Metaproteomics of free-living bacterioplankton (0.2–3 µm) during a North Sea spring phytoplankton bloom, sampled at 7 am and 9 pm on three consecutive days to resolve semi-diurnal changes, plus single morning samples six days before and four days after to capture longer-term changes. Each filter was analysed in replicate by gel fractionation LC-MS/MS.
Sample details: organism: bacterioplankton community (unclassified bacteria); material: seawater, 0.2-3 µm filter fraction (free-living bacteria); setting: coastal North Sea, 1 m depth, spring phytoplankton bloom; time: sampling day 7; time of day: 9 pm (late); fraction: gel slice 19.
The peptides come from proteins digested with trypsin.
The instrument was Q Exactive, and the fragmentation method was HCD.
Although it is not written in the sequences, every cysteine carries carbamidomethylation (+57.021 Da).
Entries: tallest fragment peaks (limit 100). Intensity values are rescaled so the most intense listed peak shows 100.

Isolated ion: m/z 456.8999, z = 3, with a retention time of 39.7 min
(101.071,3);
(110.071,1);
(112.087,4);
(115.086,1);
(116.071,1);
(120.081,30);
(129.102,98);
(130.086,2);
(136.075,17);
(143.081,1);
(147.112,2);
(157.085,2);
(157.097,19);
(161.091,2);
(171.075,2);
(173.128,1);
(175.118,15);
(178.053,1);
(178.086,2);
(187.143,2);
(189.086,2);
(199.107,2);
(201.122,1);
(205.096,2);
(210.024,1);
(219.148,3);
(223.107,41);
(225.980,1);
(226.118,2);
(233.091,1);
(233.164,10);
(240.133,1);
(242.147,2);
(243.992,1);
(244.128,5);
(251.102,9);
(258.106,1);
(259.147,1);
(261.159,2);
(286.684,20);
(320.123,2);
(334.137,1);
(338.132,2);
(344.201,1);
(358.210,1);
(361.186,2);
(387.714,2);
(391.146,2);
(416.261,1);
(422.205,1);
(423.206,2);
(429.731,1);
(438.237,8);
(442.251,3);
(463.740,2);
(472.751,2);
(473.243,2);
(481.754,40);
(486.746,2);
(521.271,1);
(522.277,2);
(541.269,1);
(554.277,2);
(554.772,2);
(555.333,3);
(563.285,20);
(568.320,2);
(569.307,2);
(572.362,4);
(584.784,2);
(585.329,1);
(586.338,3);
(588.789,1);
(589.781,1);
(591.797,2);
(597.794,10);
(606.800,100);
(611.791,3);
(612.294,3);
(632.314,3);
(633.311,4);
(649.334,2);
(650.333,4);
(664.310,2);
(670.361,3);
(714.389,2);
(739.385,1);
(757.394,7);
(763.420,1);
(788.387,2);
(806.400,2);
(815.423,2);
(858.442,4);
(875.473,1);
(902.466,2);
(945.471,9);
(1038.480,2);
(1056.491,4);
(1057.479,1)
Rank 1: GVSYSTSDIQRR, confident, 99%
Modifications: none; Formula: C56H93N19O21; Theoretical neutral mass: 1367.6793 Da; Intensity explained: 77%; Bond coverage: 9 of 11; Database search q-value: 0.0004; Measured neutral mass: 1367.678 Da; Order not fixed by the main ion series: G1-V2, I9-Q10
Peak annotations: Q immonium 101.07 | R-17 immonium 112.09 | a2 129.10 | Y immonium 136.08 | b2 157.10 | int ST-28 161.09 | int ST-18 171.08 | y1 175.12 | int ST 189.09 | int SY-28 223.11 | b3-18 226.12 | int SY-18 233.09 | b3 244.13 | int SY 251.10 | y4^2 286.68 | int SYS-18 320.12 | int SYS 338.13 | y5^2 344.20 | y6^2 387.71 | int STSD 391.15 | y7^2 438.24 | y3-17 442.25 | y8-18^2 472.75 | y8-17^2 473.24 | y8^2 481.75 | y9-18^2 554.28 | y9-17^2 554.77 | y4-17 555.33 | y9^2 563.29 | y4 572.36 | b11-18^2 588.79 | b11^2 597.79 | y10^2 606.80 | y5-17 670.36 | y6-17 757.39 | y7-17 858.44 | y7 875.47 | y8-17 945.47 | b10 1038.48